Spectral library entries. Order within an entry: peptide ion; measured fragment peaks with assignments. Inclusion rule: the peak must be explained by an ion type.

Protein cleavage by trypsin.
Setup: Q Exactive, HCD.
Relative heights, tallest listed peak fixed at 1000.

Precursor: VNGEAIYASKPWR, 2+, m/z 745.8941
	MZ 136.076 INT 60 [imm Y]
	MZ 159.093 INT 47 [imm W]
	MZ 175.120 INT 82 [y1]
	MZ 197.093 INT 48 [b2-NH3]
	MZ 214.119 INT 183 [b2]
	MZ 258.110 INT 82 [internal-GEA]
	MZ 271.141 INT 85 [b3]
	MZ 301.115 INT 57 [internal-NGE]
	MZ 372.153 INT 156 [internal-NGEA]
	MZ 382.175 INT 46 [b4-H2O]
	MZ 400.184 INT 62 [b4]
	MZ 454.194 INT 107 [b5-NH3]
	MZ 454.244 INT 61 [y7^2]
	MZ 458.253 INT 387 [y3]
	MZ 471.222 INT 96 [b5]
	MZ 510.787 INT 66 [y8^2]
	MZ 546.306 INT 83 [y9^2]
	MZ 556.313 INT 46 [a6]
	MZ 567.280 INT 63 [b6-NH3]
	MZ 584.306 INT 59 [b6]
	MZ 586.348 INT 118 [y4]
	MZ 610.825 INT 63 [y10^2]
	MZ 639.338 INT 175 [y11^2]
	MZ 673.381 INT 274 [y5]
	MZ 696.360 INT 184 [y12^2]
	MZ 736.890 INT 74 [p-H2O^2]
	MZ 737.385 INT 198 [p-NH3^2]
	MZ 907.482 INT 1000 [y7]
	MZ 1020.566 INT 350 [y8]
	MZ 1091.603 INT 331 [y9]
	MZ 1220.651 INT 48 [y10]
	MZ 1277.669 INT 180 [y11]
Confidence in the match: secure